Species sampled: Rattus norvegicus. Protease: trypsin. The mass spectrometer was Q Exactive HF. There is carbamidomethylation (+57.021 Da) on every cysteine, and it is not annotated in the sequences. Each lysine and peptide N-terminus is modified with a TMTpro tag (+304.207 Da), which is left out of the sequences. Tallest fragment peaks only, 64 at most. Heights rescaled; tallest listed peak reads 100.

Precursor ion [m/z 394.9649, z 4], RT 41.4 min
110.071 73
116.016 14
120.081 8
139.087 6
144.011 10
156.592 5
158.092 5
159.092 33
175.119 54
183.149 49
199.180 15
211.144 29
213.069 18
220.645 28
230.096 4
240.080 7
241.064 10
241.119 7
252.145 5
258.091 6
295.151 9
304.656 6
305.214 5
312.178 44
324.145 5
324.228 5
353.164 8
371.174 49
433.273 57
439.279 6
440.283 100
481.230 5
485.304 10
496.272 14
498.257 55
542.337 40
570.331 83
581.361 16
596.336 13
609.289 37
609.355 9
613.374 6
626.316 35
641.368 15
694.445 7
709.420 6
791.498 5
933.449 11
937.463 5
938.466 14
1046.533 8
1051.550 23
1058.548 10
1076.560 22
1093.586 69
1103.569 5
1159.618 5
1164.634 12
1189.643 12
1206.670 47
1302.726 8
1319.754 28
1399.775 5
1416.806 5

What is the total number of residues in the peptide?
Residues: 9.

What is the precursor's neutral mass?
The expression (m/z − 1.00728) × 4 evaluates to 1575.830 Da.

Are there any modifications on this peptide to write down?
No, none.

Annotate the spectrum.
175.119 [y1], 312.178 [y2], 156.592 [y2++], 498.257 [y3], 626.316 [y4], 158.092 [y1-NH3], 295.151 [y2-NH3], 481.230 [y3-NH3], 241.119 [y3-NH3++], 609.289 [y4-NH3], 324.228 [int. PLL], 110.071 [imm H], 159.092 [imm W], 305.214 [tag ion]

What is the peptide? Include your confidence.
* CPLLYQWHR 0.99